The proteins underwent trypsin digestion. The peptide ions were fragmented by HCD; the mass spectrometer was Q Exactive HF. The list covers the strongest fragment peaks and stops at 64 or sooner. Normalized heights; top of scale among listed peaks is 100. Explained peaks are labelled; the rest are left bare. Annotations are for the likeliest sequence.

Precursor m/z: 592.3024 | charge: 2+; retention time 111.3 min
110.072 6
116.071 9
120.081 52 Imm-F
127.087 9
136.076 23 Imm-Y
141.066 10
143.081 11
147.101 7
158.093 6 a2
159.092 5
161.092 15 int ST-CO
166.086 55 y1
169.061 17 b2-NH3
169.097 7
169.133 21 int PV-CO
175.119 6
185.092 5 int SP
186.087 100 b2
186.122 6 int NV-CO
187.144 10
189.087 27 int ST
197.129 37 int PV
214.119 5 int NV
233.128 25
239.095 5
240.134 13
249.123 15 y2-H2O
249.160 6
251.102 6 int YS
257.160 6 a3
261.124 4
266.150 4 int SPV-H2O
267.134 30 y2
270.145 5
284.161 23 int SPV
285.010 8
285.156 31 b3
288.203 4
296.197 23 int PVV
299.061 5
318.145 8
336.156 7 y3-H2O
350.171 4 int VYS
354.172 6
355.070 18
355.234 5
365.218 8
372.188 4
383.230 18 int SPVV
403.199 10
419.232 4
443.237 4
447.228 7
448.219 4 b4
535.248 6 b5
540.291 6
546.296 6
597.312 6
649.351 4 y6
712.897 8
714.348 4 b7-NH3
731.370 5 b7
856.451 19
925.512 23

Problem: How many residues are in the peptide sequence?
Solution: 11 residues long.

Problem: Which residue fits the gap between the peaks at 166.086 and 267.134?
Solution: The step is 101.048; threonine (T) has residue mass 101.048 and matches it.

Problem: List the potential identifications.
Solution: ANVYSPVVSTF
Chance of being right: 99%

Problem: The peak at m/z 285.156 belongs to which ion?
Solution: m/z 285.156 corresponds to b3, i.e. the first 3 residues (ANV), charge 1+.

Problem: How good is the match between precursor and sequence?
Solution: The calculated m/z comes out at 592.3033, for an error of -1.6 ppm.

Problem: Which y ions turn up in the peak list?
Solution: y1, y2 and y6.